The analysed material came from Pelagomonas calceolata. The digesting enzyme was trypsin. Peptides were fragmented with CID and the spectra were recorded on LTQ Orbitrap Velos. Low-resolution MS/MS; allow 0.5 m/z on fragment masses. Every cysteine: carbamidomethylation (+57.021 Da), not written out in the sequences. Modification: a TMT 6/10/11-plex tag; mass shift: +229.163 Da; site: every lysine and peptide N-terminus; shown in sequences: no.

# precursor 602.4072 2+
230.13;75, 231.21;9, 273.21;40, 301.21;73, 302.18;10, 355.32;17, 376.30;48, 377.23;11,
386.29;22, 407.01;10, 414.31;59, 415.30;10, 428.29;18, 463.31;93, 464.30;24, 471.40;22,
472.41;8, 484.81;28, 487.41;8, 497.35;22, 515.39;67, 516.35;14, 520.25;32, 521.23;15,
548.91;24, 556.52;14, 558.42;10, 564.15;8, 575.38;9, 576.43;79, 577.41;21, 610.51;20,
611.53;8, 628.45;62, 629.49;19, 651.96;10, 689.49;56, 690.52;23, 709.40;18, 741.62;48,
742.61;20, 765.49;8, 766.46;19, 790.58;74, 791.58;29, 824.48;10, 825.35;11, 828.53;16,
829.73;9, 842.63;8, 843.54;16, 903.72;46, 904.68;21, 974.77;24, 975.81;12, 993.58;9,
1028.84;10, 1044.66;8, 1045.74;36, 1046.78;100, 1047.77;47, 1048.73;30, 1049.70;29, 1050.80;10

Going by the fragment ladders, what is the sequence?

Neutral precursor mass: 1202.800 Da, from m/z 602.4072 at charge 2+.

y series, read from the C-terminus, starting from water plus a proton (19.018):
y1 376.30: +357.28 = K(+229.16)
y2 463.31: +87.01 = S
y3 576.43: +113.12 = L/I
y4 689.49: +113.06 = L/I
y5 790.58: +101.09 = T
y6 903.72: +113.14 = L/I
Subtracting the last y ion from MH+: 300.09 = A with the terminal +229.16

b ladder (N-terminus first), start = proton (1.007):
b1 301.21: +300.20 = A with the terminal +229.16
b2 414.31: +113.10 = L/I
b3 515.39: +101.08 = T
b4 628.45: +113.06 = L/I
b5 741.62: +113.17 = L/I
b6 828.53: +86.91 = S
From the end of the b ladder to the whole peptide (MH+, less water): 357.27 = K(+229.16)

The peptide comes out as ALTLLSK, calculated mass 1202.800 Da. Note that the steps do not separate L from I.

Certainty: 0.99
Ions assigned:
273.21: a1
301.21: b1
376.30: y1
377.23: y1 M+1
386.29: a2
414.31: b2
415.30: b2 M+1
463.31: y2
464.30: y2 M+1
487.41: a3
497.35: b3-H2O
515.39: b3
516.35: b3 M+1
558.42: y3-H2O
576.43: y3
577.41: y3 M+1
610.51: b4-H2O
611.53: b4-H2O M+1
628.45: b4
629.49: b4 M+1
689.49: y4
690.52: y4 M+1
741.62: b5
742.61: b5 M+1
790.58: y5
791.58: y5 M+1
828.53: b6
829.73: b6 M+1
903.72: y6
904.68: y6 M+1